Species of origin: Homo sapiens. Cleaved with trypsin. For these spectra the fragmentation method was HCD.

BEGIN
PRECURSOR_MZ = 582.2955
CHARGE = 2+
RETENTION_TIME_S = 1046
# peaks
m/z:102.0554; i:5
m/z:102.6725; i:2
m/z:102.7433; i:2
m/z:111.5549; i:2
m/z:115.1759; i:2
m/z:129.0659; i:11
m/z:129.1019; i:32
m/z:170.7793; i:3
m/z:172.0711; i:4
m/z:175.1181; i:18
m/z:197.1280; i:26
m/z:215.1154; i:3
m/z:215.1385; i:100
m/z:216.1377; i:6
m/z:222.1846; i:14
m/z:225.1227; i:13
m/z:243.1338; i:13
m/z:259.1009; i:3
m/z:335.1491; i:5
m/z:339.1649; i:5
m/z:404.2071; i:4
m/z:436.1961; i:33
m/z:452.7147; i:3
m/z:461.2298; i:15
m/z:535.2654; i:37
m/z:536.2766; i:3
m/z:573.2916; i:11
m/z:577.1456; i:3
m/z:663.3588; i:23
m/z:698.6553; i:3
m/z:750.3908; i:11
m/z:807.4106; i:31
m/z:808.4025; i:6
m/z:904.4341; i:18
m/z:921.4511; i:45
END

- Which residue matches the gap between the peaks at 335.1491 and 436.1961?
  The step is 101.0470; threonine (T) has residue mass 101.0477 and matches it.

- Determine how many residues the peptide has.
  Residue count: 10.

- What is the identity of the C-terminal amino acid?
  R, that is, arginine.

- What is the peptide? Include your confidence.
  {"EINGSKVTC[Carbamidomethyl]R": "firm, 99%"}

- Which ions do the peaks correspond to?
  102.0554 [a1]; 172.0711 [int NG]; 175.1181 [y1]; 215.1385 [a2]; 225.1227 [b2-H2O]; 243.1338 [b2]; 259.1009 [int NGS]; 335.1491 [y2]; 339.1649 [b3-H2O]; 404.2071 [y7^2+]; 436.1961 [y3]; 452.7147 [y8-NH3^2+]; 461.2298 [y8^2+]; 535.2654 [y4]; 573.2916 [prec-H2O^2+]; 663.3588 [y5]; 750.3908 [y6]; 807.4106 [y7]; 904.4341 [y8-NH3]; 921.4511 [y8]